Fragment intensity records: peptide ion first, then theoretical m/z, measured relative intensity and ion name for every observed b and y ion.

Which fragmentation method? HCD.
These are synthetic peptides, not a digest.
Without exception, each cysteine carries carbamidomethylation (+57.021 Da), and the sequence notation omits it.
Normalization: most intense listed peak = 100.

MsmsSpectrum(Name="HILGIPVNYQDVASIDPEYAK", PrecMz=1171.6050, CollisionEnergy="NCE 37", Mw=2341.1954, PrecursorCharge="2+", peakList=[(1250.65, 4, "b11"), (1207.58, 8, "y11"), (1135.63, 4, "b10"), (1092.56, 5, "y10"), (993.49, 7, "y9"), (922.45, 11, "y8"), (730.46, 4, "b7"), (722.34, 14, "y6"), (631.39, 3, "b6"), (607.31, 100, "y5"), (534.34, 42, "b5"), (510.26, 5, "y4"), (421.26, 72, "b4"), (381.21, 34, "y3"), (364.23, 15, "b3"), (251.15, 94, "b2"), (218.15, 16, "y2"), (147.11, 17, "y1")])

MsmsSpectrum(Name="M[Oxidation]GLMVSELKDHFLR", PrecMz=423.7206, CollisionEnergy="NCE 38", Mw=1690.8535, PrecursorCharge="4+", peakList=[(1144.61, 5, "y9"), (928.54, 30, "y7"), (815.45, 35, "y6"), (687.36, 75, "y5"), (622.34, 9, "y10++"), (572.81, 26, "y9++"), (572.33, 100, "y4"), (529.29, 6, "y8++"), (464.77, 40, "y7++"), (449.19, 6, "b4"), (435.27, 41, "y3"), (408.23, 27, "y6++"), (353.20, 14, "y8+++"), (344.18, 10, "y5++"), (318.15, 57, "b3"), (288.20, 34, "y2"), (286.67, 13, "y4++"), (205.06, 15, "b2"), (175.12, 66, "y1")])

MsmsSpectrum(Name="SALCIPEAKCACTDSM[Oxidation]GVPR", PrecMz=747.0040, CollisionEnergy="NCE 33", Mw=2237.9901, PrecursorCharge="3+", peakList=[(1269.50, 26, "y11"), (1109.47, 12, "y10"), (1038.43, 13, "y9"), (984.43, 7, "y17++"), (984.42, 7, "b18++"), (904.41, 11, "y16++"), (878.40, 10, "y8"), (847.87, 100, "y15++"), (799.34, 6, "y14++"), (777.36, 9, "y7"), (734.82, 20, "y13++"), (699.30, 13, "y12++"), (662.33, 21, "y6"), (545.28, 6, "b5"), (432.19, 32, "b4"), (428.26, 10, "y4"), (371.24, 3, "y3"), (272.17, 50, "y2"), (175.12, 10, "y1"), (159.08, 29, "b2")])

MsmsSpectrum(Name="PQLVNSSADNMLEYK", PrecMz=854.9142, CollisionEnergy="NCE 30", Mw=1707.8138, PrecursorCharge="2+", peakList=[(1483.71, 29, "y13"), (1399.65, 4, "b13"), (1370.63, 33, "y12"), (1271.56, 52, "y11"), (1157.53, 34, "b11"), (1157.51, 34, "y10"), (1070.48, 22, "y9"), (1026.49, 4, "b10"), (983.45, 13, "y8"), (912.41, 12, "y7"), (806.39, 1, "y14++"), (797.39, 20, "y6"), (683.34, 4, "y5"), (639.35, 4, "b6"), (579.26, 5, "y10++"), (552.31, 15, "b5"), (552.30, 15, "y4"), (439.22, 10, "y3"), (438.27, 24, "b4"), (339.20, 71, "b3"), (310.18, 24, "y2"), (226.12, 100, "b2"), (147.11, 11, "y1")])